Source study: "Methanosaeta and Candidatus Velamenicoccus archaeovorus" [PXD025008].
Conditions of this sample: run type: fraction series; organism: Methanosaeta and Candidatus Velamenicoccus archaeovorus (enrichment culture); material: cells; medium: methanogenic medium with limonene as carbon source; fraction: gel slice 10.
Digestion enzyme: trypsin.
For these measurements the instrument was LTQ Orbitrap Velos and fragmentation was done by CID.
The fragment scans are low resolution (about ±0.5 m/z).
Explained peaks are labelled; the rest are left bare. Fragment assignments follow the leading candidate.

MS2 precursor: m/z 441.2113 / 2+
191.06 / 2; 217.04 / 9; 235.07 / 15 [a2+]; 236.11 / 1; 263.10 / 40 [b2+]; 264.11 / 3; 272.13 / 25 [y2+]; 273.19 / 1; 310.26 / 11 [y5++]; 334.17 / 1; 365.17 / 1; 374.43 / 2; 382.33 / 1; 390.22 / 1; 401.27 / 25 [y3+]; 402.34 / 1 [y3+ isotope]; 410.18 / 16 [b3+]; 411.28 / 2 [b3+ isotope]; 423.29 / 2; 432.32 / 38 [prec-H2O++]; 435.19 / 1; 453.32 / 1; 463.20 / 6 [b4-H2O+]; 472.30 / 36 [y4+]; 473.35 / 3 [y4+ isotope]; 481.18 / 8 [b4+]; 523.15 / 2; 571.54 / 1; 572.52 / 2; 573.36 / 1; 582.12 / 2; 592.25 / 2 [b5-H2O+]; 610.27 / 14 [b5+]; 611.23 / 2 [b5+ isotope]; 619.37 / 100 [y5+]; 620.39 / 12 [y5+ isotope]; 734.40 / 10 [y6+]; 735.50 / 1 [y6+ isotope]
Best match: FDFAEPR
Estimated probability: 99%
Formula: C41H56N10O12
Calculated mass: 880.4079 Da
Precursor error: +0.1 ppm
Matched intensity: 91%
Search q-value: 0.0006
Precursor neutral mass: 880.408 Da
Order taken from the database: P6-R7